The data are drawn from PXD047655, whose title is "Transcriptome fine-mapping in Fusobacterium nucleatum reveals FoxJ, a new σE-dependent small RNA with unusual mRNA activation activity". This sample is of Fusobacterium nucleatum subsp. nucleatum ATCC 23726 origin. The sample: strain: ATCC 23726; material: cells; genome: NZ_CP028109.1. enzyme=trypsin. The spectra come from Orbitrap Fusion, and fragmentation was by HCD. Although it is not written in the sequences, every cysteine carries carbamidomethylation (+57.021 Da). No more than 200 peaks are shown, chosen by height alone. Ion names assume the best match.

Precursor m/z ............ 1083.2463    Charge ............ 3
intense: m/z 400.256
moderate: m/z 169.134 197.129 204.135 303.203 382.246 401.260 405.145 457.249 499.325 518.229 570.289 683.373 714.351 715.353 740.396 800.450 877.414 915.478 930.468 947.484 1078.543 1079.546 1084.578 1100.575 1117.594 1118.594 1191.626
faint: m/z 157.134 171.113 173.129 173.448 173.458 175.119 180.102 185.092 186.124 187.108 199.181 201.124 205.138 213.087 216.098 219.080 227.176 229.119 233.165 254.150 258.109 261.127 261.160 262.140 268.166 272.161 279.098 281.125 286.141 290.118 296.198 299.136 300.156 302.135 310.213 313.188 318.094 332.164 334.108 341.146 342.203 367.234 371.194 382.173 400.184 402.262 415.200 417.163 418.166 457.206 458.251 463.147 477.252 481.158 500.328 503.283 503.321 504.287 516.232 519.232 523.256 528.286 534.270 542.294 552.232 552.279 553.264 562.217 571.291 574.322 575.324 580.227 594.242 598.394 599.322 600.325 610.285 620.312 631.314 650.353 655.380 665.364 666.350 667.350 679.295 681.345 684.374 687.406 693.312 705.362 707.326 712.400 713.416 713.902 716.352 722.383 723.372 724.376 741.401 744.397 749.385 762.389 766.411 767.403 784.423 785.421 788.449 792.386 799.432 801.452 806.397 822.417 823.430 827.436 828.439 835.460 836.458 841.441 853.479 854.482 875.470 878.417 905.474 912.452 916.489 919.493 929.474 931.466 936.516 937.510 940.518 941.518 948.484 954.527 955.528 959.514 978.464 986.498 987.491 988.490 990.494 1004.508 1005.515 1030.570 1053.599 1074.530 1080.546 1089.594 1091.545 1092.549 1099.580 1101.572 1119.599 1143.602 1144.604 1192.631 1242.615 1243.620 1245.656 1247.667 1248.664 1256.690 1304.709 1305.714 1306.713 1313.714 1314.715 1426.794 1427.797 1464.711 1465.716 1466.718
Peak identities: 204.135 [y2 +GK], 303.203 [y3 +V], 400.256 [y4 +P], 499.325 [y5 +V], 598.394 [y6 +V], 713.416 [y7 +D], 800.450 [y8 +S], 915.478 [y9 +D], 1078.543 [y10 +Y], 1191.626 [y11 +I], 1304.709 [y12 +L], 171.113 [b2 +GI], 268.166 [b3 +P], 570.289 [b6 +SNT], 740.396 [b8 +GL], 853.479 [b9 +L], 954.527 [b10 +T], 1117.594 [b11 +Y], 1313.714 [b13 +PV], 1426.794 [b14 +L], 186.124 [y2-H2O], 187.108 [y2-NH3], 382.246 [y4-H2O], 1245.656 [y23-H2O++], 552.279 [b6-H2O], 553.264 [b6-NH3], 610.285 [b7-NH3], 722.383 [b8-H2O], 723.372 [b8-NH3], 836.458 [b9-NH3], 936.516 [b10-H2O], 1099.580 [b11-H2O], 542.294 [a6], 712.400 [a8], 1089.594 [a11], 169.134 [internal PV-CO], 185.092 [internal PS], 197.129 [internal PV], 199.181 [internal LL-CO], 201.124 [internal DI-CO], 216.098 [internal NT], 219.080 [internal M[+15.9949]A], 227.176 [internal LL], 229.119 [internal DI], 254.150 [internal PVG], 258.109 [internal AAD], 261.127 [internal LM[+15.9949]], 272.161 [internal TGL], 279.098 [internal YD], 281.125 [internal PSN-H2O], 290.118 [internal M[+15.9949]AA], 296.198 [internal VVP], 299.136 [internal PSN], 300.156 [internal ADI], 302.135 [internal SDV], 310.213 [internal PVL], 318.094 [internal DSD], 332.164 [internal LM[+15.9949]A], 342.203 [internal DIL], 371.194 [internal AADI], 400.184 [internal PSNT], 405.145 [internal M[+15.9949]AAD], 417.163 [internal DSDV], 457.206 [internal PSNTG], 457.249 [internal PVLM[+15.9949]], 481.158 [internal YDSD], 503.321 [internal ILIY], 528.286 [internal PVLM[+15.9949]A], 599.322 [internal PVLM[+15.9949]AA], 205.138 [y2 13C], 401.260 [y4 13C], 402.262 [y4 13C2], 418.166 [internal DSDV 13C], 458.251 [internal PVLM[+15.9949] 13C], 500.328 [y5 13C], 571.291 [b6 13C], 600.325 [internal PVLM[+15.9949]AA 13C], 724.376 [b8-NH3 13C], 741.401 [b8 13C], 801.452 [y8 13C], 854.482 [b9 13C], 916.489 [y9 13C], 955.528 [b10 13C], 1079.546 [y10 13C], 1080.546 [y10 13C2], 1100.575 [b11-H2O 13C], 1101.572 [b11-H2O 13C2], 1118.594 [b11 13C], 1119.599 [b11 13C2], 1192.631 [y11 13C], 1305.714 [y12 13C], 1306.713 [y12 13C2], 1314.715 [b13 13C], 1427.797 [b14 13C]
Peptide matches: {"GIPSNTGLLTYPVLM[+15.9949]AADILIYDSDVVPVGK": 0.95}
Modifications: oxidation on M15; Precursor mass error: +2.2 ppm; Matched intensity: 62%; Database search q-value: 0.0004; Source protein: Tryptophan--tRNA ligase (trpS, Q8RGA3); Position in protein: 115-145; Protein's organism: Fusobacterium nucleatum; Precursor neutral mass: 3246.717 Da